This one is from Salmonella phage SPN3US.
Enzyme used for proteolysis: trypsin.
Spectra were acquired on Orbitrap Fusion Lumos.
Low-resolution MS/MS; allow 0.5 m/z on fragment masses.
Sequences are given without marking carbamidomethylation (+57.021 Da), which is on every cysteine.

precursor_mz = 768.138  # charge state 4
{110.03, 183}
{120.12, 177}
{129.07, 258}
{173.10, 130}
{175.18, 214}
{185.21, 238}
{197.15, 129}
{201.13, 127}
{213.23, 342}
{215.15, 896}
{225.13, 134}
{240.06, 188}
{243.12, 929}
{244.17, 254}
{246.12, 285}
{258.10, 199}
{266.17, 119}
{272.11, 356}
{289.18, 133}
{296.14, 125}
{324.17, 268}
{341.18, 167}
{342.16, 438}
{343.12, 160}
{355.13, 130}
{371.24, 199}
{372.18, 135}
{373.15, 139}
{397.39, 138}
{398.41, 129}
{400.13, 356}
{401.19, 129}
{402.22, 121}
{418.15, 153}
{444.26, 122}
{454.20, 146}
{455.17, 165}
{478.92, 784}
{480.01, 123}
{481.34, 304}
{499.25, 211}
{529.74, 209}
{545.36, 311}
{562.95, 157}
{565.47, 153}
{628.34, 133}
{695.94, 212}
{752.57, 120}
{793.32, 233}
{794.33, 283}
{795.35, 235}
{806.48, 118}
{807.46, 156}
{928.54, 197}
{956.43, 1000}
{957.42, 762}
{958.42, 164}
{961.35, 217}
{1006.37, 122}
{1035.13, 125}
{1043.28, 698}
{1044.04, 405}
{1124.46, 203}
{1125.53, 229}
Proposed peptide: EIVLEQCLPDQLQHQNPAPCAEVKPR [almost certain, 99%]
PTMs: only the fixed ones; Share of listed intensity explained: 54%; Measured neutral mass: 3068.523 Da
Identified fragments:
175.18 → y1
272.11 → y2
400.13 → y3
499.25 → y4
628.34 → y5
956.43 → y8
478.92 → y8^2+
1124.46 → y10
562.95 → y10^2+
752.57 → y13^2+
1043.28 → y18^2+
695.94 → y18^3+
243.12 → b2
342.16 → b3
455.17 → b4
481.34 → y4-18
807.46 → y14-18^2+
225.13 → b2-18
324.17 → b3-18
215.15 → a2
110.03 → Imm-H
401.19 → y3 isotope
957.42 → y8 isotope